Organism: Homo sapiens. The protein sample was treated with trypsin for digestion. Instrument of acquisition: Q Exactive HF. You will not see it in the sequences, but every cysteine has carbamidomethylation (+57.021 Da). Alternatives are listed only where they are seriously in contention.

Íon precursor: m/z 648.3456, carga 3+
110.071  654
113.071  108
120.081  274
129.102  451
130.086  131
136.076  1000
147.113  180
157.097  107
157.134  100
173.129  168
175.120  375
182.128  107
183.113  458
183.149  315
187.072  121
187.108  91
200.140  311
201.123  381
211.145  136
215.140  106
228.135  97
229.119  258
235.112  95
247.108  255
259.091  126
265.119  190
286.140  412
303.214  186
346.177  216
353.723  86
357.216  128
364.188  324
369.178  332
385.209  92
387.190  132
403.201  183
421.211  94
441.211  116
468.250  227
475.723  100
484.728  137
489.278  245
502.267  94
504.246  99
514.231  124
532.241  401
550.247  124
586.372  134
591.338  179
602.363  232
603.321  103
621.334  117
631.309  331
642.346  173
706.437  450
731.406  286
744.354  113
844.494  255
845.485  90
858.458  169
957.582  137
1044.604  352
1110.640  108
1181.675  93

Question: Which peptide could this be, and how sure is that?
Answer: QVEELYHSLLELGEKR
Confidence in the match: near certain

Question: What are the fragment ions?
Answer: 110.071: imm H | 136.076: imm Y | 175.120: y1+ | 200.140: a2+ | 228.135: b2+ | 303.214: y2+ | 441.211: b7-H2O++ | 484.728: b8-H2O++ | 489.278: y4+ | 591.338: y10++ | 602.363: y5+ | 642.346: parent-H2O+++ | 731.406: y6+ | 744.354: b6-H2O+ | 844.494: y7+ | 858.458: y14++ | 957.582: y8+ | 1044.604: y9+ | 1181.675: y10+

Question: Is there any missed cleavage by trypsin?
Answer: No cut occurred after K15, so the count is 1.

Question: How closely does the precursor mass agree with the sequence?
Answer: Error -0.5 ppm vs. calculated m/z 648.3459.

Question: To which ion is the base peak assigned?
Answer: At m/z 136.076: imm Y, corresponding to the immonium ion of tyrosine.